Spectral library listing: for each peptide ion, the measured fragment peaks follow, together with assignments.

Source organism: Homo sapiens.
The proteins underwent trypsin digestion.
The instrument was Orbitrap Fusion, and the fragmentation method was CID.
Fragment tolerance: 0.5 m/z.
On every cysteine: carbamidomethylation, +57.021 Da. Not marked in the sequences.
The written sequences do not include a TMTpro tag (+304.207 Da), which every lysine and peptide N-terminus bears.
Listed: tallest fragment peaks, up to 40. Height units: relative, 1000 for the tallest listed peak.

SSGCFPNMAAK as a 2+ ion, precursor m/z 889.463
- 451.3 | 490 [y1 or a2]
- 479.2 | 148 [b2]
- 522.4 | 427 [y2]
- 593.4 | 385 [y3]
- 668.2 | 133 [a4]
- 696.3 | 232 [b4]
- 724.5 | 140 [y4]
- 774.9 | 177
- 815.4 | 228 [a5]
- 843.4 | 881 [b5]
- 844.2 | 269 [b5 iso1]
- 856.9 | 164
- 857.6 | 198
- 862.8 | 249
- 871.5 | 197
- 873.5 | 359
- 877.3 | 256
- 880.3 | 284
- 880.9 | 560 [parent-18^2+]
- 935.6 | 1000 [y6]
- 936.6 | 193 [y6 iso1]
- 1054.5 | 200 [b7]
- 1082.6 | 197 [y7]
- 1083.7 | 133 [y7 iso1]
- 1185.5 | 436 [b8]
- 1186.5 | 133 [b8 iso1]
- 1256.5 | 538 [b9]
- 1257.5 | 190 [b9 iso1]
- 1299.6 | 200 [y9]
- 1327.6 | 541 [b10]
- 1328.7 | 212 [b10 iso1]
- 1386.7 | 260 [y10]
- 1548.7 | 217
- 1618.7 | 337
- 1619.7 | 331
- 1620.7 | 467
- 1621.8 | 870
- 1622.8 | 739
- 1623.8 | 789
- 1624.8 | 158
How sure: 0.99

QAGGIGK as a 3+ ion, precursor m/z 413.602
- 254.7 | 62 [y2^2+]
- 309.7 | 38 [b4^2+]
- 311.3 | 240 [y3^2+]
- 320.2 | 12
- 357.2 | 18
- 366.3 | 1000 [b5^2+]
- 367.8 | 13
- 394.1 | 11
- 394.9 | 199 [b6^2+]
- 451.3 | 101 [y1]
- 452.2 | 16 [y1 iso1]
- 505.3 | 31
- 507.4 | 50
- 508.4 | 669 [y2]
- 509.3 | 125 [y2 iso1]
- 617.4 | 21
- 618.4 | 370 [b4]
- 619.3 | 86 [b4 iso1]
- 621.5 | 16 [y3]
- 731.5 | 19 [b5]
How sure: 0.90

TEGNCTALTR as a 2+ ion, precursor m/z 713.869
- 305.3 | 194
- 351.2 | 269
- 434.2 | 112
- 511.0 | 104
- 535.2 | 187 [b2]
- 592.3 | 102 [b3]
- 641.3 | 170
- 656.5 | 103
- 664.2 | 142
- 672.3 | 129
- 675.4 | 198
- 681.3 | 227
- 682.0 | 410
- 682.9 | 149
- 691.0 | 139
- 692.0 | 393
- 693.1 | 119
- 695.5 | 424
- 696.3 | 628
- 697.1 | 212
- 701.6 | 129
- 702.6 | 196
- 705.0 | 865 [parent-18^2+]
- 705.9 | 234
- 753.4 | 168
- 892.4 | 277 [y8]
- 994.6 | 114
- 1021.5 | 150 [y9]
- 1038.5 | 110 [b7]
- 1151.6 | 139 [b8]
- 1197.5 | 164
- 1198.6 | 111
- 1266.6 | 141
- 1267.6 | 140
- 1268.6 | 224
- 1269.6 | 447
- 1270.7 | 585
- 1271.7 | 1000
- 1272.6 | 572
- 1273.6 | 195
How sure: 0.99

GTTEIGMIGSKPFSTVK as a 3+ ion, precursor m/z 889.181
- 451.4 | 158 [y1]
- 550.4 | 59 [y2]
- 651.4 | 76 [y3]
- 693.4 | 105 [b4]
- 708.0 | 105 [y7^2+]
- 738.5 | 102 [y4]
- 751.7 | 60 [y8^2+]
- 780.2 | 308 [y9^2+]
- 806.5 | 120 [b5]
- 827.8 | 59 [y10-18^2+]
- 828.7 | 112
- 833.6 | 326 [b11-18^2+]
- 836.4 | 119 [y10^2+]
- 842.7 | 887 [b11^2+]
- 863.6 | 68 [b6]
- 877.3 | 75
- 930.7 | 125 [y12^2+]
- 964.7 | 149 [b13^2+]
- 982.6 | 650 [y6]
- 983.6 | 201 [y6 iso1]
- 987.3 | 103 [y13^2+]
- 994.5 | 145 [b7]
- 1008.3 | 70 [b14^2+]
- 1058.7 | 62 [b15^2+]
- 1099.2 | 118 [b16-18^2+]
- 1102.5 | 72 [y15^2+]
- 1107.8 | 246
- 1108.7 | 191
- 1181.4 | 68
- 1218.5 | 155
- 1219.2 | 107
- 1244.9 | 74
- 1245.9 | 72
- 1246.8 | 110
- 1253.1 | 77
- 1254.0 | 574
- 1255.1 | 703
- 1256.0 | 1000
- 1256.8 | 232
- 1268.8 | 55
How sure: 0.99

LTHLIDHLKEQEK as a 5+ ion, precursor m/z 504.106
- 314.8 | 168
- 319.8 | 99
- 328.8 | 342 [b3^2+]
- 351.3 | 118
- 385.1 | 109
- 388.3 | 99
- 420.9 | 119
- 451.3 | 448 [y1]
- 452.3 | 111 [y1 iso1]
- 453.3 | 451
- 461.6 | 100
- 473.3 | 132
- 474.1 | 99
- 480.9 | 97
- 485.3 | 495
- 486.5 | 273
- 488.4 | 111
- 491.8 | 101
- 496.3 | 126
- 497.6 | 280
- 517.5 | 334
- 519.3 | 183 [b2]
- 530.0 | 333
- 538.5 | 129
- 554.1 | 135
- 561.1 | 291
- 567.9 | 175 [b7^2+]
- 580.4 | 187 [y2]
- 581.4 | 92 [y2 iso1]
- 583.4 | 482 [y9^3+]
- 584.0 | 139
- 585.4 | 96
- 586.3 | 144
- 590.2 | 161
- 591.0 | 424
- 591.7 | 185
- 603.8 | 139
- 615.3 | 159
- 621.3 | 1000 [y10^3+]
- 635.5 | 236
How sure: 0.99